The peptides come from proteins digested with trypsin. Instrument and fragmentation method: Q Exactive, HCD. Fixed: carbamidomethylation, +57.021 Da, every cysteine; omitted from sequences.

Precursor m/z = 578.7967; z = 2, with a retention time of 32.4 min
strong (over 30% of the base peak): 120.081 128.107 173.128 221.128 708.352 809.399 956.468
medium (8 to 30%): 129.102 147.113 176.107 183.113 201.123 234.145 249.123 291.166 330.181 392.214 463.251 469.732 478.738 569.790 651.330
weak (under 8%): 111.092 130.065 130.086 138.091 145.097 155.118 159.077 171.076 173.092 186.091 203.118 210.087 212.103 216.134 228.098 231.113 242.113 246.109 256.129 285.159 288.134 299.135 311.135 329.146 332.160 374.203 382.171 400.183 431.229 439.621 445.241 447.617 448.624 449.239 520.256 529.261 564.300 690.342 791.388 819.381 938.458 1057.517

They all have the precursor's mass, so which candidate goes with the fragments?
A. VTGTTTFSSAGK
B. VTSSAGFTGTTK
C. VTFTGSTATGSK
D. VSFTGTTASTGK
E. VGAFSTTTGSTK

Candidate C, VTFTGSTATGSK. Counting the matched b and y ions gives 8 for A, 6 for B, 15 for C, 6 for D and 4 for E.

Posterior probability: 99%
What each peak is: 120.08 (imm F); 129.10 (y1-H2O); 130.09 (y1-NH3); 145.10 (TA-CO internal); 147.11 (y1); 159.08 (TG internal); 173.09 (TA internal); 173.13 (a2); 183.11 (b2-H2O); 201.12 (b2); 216.13 (y2-H2O); 221.13 (TF-CO internal); 228.10 (TGS-H2O internal); 231.11 (TF-H2O internal); 234.15 (y2); 246.11 (TGS internal); 249.12 (TF internal); 291.17 (y3); 330.18 (b3-H2O); 374.20 (y4-H2O); 392.21 (y4); 431.23 (b4-H2O); 445.24 (y5-H2O); 449.24 (b4); 463.25 (y5); 469.73 (y10-H2O++); 478.74 (y10++); 520.26 (y11-H2O++); 529.26 (y11++); 564.30 (y6); 569.79 (precursor-H2O++); 651.33 (y7); 690.34 (y8-H2O); 708.35 (y8); 791.39 (y9-H2O); 809.40 (y9); 938.46 (y10-H2O); 956.47 (y10); 1057.52 (y11)